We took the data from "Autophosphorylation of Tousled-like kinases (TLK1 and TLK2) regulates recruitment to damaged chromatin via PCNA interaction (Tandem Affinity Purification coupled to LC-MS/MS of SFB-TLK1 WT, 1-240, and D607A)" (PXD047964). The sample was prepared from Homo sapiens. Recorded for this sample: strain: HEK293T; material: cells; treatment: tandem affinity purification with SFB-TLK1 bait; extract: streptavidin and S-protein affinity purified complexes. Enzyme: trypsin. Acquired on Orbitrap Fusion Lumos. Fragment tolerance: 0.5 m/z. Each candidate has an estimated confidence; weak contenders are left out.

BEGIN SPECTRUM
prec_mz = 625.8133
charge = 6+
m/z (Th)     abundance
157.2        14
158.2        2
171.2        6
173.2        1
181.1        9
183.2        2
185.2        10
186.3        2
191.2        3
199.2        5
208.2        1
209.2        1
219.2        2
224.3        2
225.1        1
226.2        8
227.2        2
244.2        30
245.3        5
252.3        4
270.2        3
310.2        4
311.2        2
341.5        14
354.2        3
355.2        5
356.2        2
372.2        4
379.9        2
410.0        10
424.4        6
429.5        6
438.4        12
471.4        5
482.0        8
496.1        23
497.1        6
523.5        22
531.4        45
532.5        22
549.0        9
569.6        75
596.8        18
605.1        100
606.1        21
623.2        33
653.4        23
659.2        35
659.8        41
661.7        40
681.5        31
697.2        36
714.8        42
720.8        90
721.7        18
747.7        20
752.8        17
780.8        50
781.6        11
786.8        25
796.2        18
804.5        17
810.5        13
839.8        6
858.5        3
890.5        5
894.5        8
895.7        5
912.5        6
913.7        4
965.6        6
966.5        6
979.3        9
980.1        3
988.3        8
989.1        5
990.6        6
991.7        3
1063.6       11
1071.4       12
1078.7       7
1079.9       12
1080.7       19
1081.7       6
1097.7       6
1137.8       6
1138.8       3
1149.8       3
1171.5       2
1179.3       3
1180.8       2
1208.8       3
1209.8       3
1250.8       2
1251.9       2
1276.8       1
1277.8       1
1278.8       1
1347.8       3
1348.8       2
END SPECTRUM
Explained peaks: 244.2 [y2] | 372.2 [y3] | 471.4 [y4] | 681.5 [y6] | 341.5 [y6^2] | 990.6 [y9] | 1137.8 [y10] | 569.6 [y10^2] | 605.1 [y11^2] | 661.7 [y12^2] | 697.2 [y13^2] | 747.7 [y14^2] | 796.2 [y15^2] | 659.8 [y19^3] | 1251.9 [y24^2] | 185.2 [b2] | 438.4 [b8^2] | 482.0 [b9^2] | 1063.6 [b10] | 659.2 [b19^3] | 1079.9 [b21^2] | 720.8 [b21^3] | 752.8 [b22^3] | 1179.3 [b23^2] | 810.5 [b24^3] | 226.2 [y2-H2O] | 354.2 [y3-H2O] | 355.2 [y3-NH3] | 157.2 [a2 or b3^2] | 410.0 [y7^2 or b4-NH3] | 496.1 [y9^2 or b5-H2O] | 1071.4 [b21-H2O^2 or b21-NH3^2] | 991.7 [y9 13C] | 1138.8 [y10 13C]
Putative peptide: SPQNSHSHSTPSSSVRPNSPSPTALAFGDHPIVQPK picked at isotope +1 - 95%
PTMs: none
Chemical formula: C161H250N50O54
Intensity explained: 56%
Cleavages seen: 18 of 35
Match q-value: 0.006
Protein: Serine/threonine-protein kinase tousled-like 1 (TLK1, Q9UKI8)
Location: 170-205
Order not fixed by the main ion series: S1-P2, Q3-H8, P11-S12, S13-P17, N18-S19, P20-S21, G28-H30, P31-I32, P35-K36